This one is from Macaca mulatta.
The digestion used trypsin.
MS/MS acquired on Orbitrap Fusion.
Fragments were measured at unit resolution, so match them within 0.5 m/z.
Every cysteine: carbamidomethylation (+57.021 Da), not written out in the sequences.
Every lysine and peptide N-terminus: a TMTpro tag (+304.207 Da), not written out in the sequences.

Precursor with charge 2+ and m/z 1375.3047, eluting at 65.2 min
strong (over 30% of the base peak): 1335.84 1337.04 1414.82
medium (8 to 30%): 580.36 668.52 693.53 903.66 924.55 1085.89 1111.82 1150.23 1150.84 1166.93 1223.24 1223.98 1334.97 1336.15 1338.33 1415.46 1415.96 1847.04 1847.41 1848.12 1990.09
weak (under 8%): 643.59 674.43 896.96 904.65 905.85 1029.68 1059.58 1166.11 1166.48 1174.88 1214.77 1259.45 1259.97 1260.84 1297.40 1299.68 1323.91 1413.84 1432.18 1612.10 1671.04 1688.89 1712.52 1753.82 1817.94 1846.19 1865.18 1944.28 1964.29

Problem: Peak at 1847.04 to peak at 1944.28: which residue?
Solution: The step is 97.24; proline (P) has residue mass 97.05 and matches it.

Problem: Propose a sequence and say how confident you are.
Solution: LKECCDKPLLEK
Confidence: firm
Not ruled out: n/a

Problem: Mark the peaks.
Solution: y2 580.36 | y3 693.53 | y5 903.66 | y6 1335.84 | y6++ 668.52 | y11++ 1166.93 | b5 1299.68 | b6 1414.82 | b7 1847.04 | b8 1944.28 | b10++ 1085.89 | b11++ 1150.23 | a4 1111.82 | y5 13C 904.65

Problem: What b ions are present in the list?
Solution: b5, b6, b7, b8, b10 and b11.

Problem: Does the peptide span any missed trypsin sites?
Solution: Uncut after K2; total 1.